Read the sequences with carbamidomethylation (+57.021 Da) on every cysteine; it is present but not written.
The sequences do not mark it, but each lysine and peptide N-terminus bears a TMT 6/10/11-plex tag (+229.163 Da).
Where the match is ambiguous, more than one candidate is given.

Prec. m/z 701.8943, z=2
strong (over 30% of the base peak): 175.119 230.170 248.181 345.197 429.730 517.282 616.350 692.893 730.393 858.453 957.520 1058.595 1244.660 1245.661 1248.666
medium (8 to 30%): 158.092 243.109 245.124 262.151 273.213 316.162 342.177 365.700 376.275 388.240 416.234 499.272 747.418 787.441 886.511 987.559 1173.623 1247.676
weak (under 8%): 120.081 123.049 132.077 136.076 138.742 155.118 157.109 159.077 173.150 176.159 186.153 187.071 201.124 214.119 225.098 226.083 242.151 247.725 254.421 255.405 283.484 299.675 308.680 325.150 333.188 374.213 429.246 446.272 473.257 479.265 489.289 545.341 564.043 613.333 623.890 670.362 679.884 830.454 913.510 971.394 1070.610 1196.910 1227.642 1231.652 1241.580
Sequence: DATVNQVLASR
Confidence: secure
Modified residues: only the fixed ones; Chemical formula: C56[13C]4H104N17[15N]O20; Precursor mass error: -2.7 ppm; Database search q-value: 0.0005; Protein match: Protein disulfide-isomerase A6 (PDIA6, Q15084); Location: 221-231; Observed mass: 1401.774 Da
Peak annotations: y1-H2O 157.109; y1-NH3 158.092; AS internal 159.077; y1 175.119; TV internal 201.124; VN internal 214.119; tag ion 230.170; NQ internal 243.109; y2-NH3 245.124; y2 262.151; y3-NH3 316.162; y3 333.188; VNQ internal 342.177; b1 345.197; a2 388.240; b2 416.234; y4-NH3 429.246; y4 446.272; a3 489.289; b3-H2O 499.272; b3 517.282; y5 545.341; b4 616.350; p-H2O(2+) 692.893; b5 730.393; y7 787.441; a6 830.454; b6 858.453; y8 886.511; b7 957.520; y9 987.559; y10 1058.595; b8 1070.610

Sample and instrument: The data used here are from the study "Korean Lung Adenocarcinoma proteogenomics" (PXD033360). The analysed material came from Homo sapiens. Sample details: material: lung tissue; clinical group: never-smoker lung adenocarcinoma without EGFR or ALK alteration; extract: tryptic peptides, high-pH reversed-phase fraction, global proteome; fraction: 11. Proteins were cut into peptides with trypsin. Note that the data were acquired on Q Exactive with HCD fragmentation.